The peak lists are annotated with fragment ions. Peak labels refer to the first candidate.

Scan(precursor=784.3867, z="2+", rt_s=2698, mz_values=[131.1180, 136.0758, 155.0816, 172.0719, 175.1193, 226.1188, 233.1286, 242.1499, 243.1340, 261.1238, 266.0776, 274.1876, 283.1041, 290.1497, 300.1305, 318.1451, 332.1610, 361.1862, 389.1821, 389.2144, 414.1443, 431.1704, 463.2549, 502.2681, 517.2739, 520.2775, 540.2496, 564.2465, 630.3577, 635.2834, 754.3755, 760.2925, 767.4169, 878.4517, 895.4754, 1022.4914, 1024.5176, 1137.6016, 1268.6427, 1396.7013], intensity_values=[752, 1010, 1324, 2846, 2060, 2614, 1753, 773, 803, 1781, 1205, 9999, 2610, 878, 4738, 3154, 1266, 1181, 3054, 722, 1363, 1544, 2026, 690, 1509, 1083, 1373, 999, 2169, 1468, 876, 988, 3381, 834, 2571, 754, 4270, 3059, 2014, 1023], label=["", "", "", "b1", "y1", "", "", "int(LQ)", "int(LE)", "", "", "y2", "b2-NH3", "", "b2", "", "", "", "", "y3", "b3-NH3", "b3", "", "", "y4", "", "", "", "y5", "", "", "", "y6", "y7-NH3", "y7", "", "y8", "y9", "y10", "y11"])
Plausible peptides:
1. [Carbamyl]-QQMLEQHLQDVR: near certain
Mods: carbamylation on the N-terminus
Elemental formula: C64H106N22O22S
Calculated monoisotopic mass: 1566.7573 Da
Precursor error: +1.0 ppm
Share of listed intensity explained: 61%
Backbone bonds with an ion: 11 of 11

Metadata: Species: Homo sapiens. Sample details: clinical group: histologically normal; time: adult; material: monocytes; extract: basic reversed-phase peptide fractionation; method: basic reversed-phase fractionation, LTQ Orbitrap Elite; fraction: 17. Proteolytic enzyme: trypsin. Spectra were acquired by HCD fragmentation.